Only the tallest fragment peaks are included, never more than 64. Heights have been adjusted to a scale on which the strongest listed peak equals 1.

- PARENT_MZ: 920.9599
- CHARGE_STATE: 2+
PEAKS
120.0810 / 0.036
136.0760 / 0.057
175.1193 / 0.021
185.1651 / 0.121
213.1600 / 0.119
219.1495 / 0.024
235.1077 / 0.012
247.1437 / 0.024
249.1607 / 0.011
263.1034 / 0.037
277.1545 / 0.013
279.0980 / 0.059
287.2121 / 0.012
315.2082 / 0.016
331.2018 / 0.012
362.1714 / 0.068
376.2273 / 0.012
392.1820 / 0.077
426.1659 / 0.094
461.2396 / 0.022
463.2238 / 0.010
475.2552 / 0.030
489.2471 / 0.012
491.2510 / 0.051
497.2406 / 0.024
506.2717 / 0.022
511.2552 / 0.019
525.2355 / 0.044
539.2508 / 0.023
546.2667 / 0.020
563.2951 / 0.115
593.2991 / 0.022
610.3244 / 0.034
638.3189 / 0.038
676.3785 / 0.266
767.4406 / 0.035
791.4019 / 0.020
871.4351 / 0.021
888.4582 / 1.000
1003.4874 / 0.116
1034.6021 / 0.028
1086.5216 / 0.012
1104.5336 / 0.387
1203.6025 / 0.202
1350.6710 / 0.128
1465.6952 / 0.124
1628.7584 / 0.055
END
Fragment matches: 120.0810 -> F immonium, 136.0760 -> Y immonium, 175.1193 -> y1, 185.1651 -> a2, 213.1600 -> b2, 219.1495 -> int. FV-CO, 235.1077 -> int. YA, 247.1437 -> int. FV, 249.1607 -> int. LY-CO, 263.1034 -> int. DF, 277.1545 -> int. LY, 279.0980 -> int. YD, 362.1714 -> int. DFV, 376.2273 -> b3, 392.1820 -> int. LYD, 426.1659 -> int. YDF, 489.2471 -> y4-NH3, 491.2510 -> b4, 506.2717 -> y4, 525.2355 -> int. YDFV, 539.2508 -> int. LYDF, 546.2667 -> y5-NH3, 563.2951 -> y5, 593.2991 -> y11-H2O++, 610.3244 -> a5, 638.3189 -> b5, 676.3785 -> y6, 791.4019 -> y7, 888.4582 -> y8, 1003.4874 -> y9, 1086.5216 -> y10-H2O, 1104.5336 -> y10, 1203.6025 -> y11, 1350.6710 -> y12, 1465.6952 -> y13, 1628.7584 -> y14
Peptide candidates:
#1 VLYDFVTDPDIGPYAR, probability 99%
PTMs: none; Molecular formula: C86H125N19O26; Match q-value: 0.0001; Protein match: sphingolipid 4-desaturase (LOC113498537, A0A7E5W271); Position in protein: 296-311; Observed mass: 1839.905 Da

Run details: Species in the dataset: Spodoptera frugiperda and Trichoplusia ni. Sample conditions: strain: High Five; material: cells; extract: tryptic peptides, high pH reversed-phase prefractionated; method: MaxQuant Andromeda peak list, HCD FTMS. enzyme=trypsin. Where isotope peaks gave a fragment's charge, it was converted to its singly charged m/z.